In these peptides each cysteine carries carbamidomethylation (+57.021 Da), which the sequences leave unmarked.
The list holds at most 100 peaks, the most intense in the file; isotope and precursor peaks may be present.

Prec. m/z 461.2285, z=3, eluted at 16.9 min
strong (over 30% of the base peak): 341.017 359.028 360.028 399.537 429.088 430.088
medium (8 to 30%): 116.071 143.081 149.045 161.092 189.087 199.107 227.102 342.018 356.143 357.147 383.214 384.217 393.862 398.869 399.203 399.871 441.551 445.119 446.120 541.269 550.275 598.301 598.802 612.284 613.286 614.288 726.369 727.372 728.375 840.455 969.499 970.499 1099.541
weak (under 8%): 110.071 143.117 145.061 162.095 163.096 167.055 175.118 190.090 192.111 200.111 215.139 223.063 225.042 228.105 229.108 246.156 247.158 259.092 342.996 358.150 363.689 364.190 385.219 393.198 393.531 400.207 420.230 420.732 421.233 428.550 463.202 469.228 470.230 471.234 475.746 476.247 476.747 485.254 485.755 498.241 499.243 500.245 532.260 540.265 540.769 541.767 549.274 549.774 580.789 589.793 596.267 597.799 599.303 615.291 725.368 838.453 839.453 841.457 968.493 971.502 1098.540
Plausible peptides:
  TSPEELLNDHAR (highly likely)
Modified residues: none; Molecular formula: C57H92N18O22; Error: +0.2 ppm; Explained intensity: 10%; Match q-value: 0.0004; Precursor neutral mass: 1380.664 Da; Residues whose order the peaks leave open: T1-S2, P3-E5
Peak assignments:
110.071: immonium H
161.092: a2
162.095: a2 isotope
175.118: y1
189.087: b2
190.090: b2 isotope
192.111: y3++
246.156: y2
383.214: y3
498.241: y4
612.284: y5
725.368: y6
838.453: y7

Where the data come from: Species: Homo sapiens. Experimental condition: material: sperm; extract: acid-extracted protamines, gel bands of protamine 1 and 2. Cleaved with trypsin. The mass spectrometer was Orbitrap Fusion Lumos.